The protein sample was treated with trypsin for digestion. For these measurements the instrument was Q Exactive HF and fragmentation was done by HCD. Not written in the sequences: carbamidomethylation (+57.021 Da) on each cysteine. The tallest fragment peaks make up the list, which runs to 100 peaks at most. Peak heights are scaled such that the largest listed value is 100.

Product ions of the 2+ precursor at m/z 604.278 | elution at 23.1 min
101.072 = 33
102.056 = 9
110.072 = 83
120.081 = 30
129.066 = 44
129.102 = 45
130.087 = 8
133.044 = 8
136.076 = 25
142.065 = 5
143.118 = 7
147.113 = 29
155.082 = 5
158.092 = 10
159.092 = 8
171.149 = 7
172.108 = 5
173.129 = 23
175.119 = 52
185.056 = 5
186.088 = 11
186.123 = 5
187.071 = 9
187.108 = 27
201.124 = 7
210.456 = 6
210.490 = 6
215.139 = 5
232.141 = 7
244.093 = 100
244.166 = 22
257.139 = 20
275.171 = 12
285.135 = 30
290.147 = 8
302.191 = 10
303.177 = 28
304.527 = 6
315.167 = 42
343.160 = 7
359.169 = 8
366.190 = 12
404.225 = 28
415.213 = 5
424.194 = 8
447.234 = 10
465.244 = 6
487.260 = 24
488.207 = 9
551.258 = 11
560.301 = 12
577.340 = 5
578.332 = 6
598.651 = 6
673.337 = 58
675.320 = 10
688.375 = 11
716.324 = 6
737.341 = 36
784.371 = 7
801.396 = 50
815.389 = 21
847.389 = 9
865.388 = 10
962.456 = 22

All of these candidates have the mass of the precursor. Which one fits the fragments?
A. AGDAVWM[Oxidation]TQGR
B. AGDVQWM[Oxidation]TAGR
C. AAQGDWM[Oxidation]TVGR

AGDVQWM[Oxidation]TAGR, option B. Ion matches (b and y): 4 for A, 10 for B and 3 for C.

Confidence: confident
Annotation: 101.07 [a2], 129.07 [b2], 158.09 [y1-NH3], 159.09 [imm W], 175.12 [y1], 232.14 [y2], 244.09 [b3], 303.18 [y3], 315.17 [a4], 343.16 [b4], 404.23 [y4], 424.19 [y7-H2O++], 487.26 [y5-CH4SO], 551.26 [y5], 673.34 [y6-CH4SO], 737.34 [y6], 801.40 [y7-CH4SO], 847.39 [y7-H2O], 865.39 [y7]